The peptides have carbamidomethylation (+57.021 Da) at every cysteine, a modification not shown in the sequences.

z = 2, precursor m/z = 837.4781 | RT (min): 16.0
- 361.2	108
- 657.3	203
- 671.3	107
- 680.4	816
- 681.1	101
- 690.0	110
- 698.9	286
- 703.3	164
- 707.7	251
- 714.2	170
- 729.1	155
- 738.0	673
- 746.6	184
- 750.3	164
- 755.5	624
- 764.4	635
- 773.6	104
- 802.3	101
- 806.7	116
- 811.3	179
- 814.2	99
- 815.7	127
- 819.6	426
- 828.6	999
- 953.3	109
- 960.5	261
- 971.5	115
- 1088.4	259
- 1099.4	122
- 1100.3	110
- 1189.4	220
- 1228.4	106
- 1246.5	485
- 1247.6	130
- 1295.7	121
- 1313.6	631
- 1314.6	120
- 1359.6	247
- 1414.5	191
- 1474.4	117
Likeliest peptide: AKDLGTQKEQTITIK
Conf.: 99%
Mods: none
Calculated mass: 1672.9359 Da
Precursor error: +3.4 ppm
Explained intensity: 68%
Precursor neutral mass: 1672.942 Da
Identified fragments:
* 828.6 = precursor-18^2
* 680.4 = y12^2
* 738.0 = y13^2
* 764.4 = b14^2
* 1313.6 = b12
* 1246.5 = y11
* 960.5 = y8
* 1088.4 = y9
* 707.7 = b13^2
* 1359.6 = y12
* 1189.4 = y10
* 657.3 = b12^2
* 1414.5 = b13
* 714.2 = b7
* 703.3 = y6
* 1247.6 = y11 iso1
* 1099.4 = b10
* 1314.6 = b12 iso1
* 971.5 = b9
* 953.3 = b9-18
* 361.2 = y3
* 671.3 = y12-18^2

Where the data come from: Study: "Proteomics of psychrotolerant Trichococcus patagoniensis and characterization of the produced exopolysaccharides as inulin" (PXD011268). The sample under study is from Trichococcus patagoniensis. Recorded for this sample: strain: DSM 18806T; material: cells; treatment: growth at 30 °C; extract: French press lysate, in-gel tryptic digest; fraction: gel slice b. enzyme=trypsin. These are CID spectra acquired on LTQ Orbitrap. MS2 resolution: low (0.5 m/z tolerance).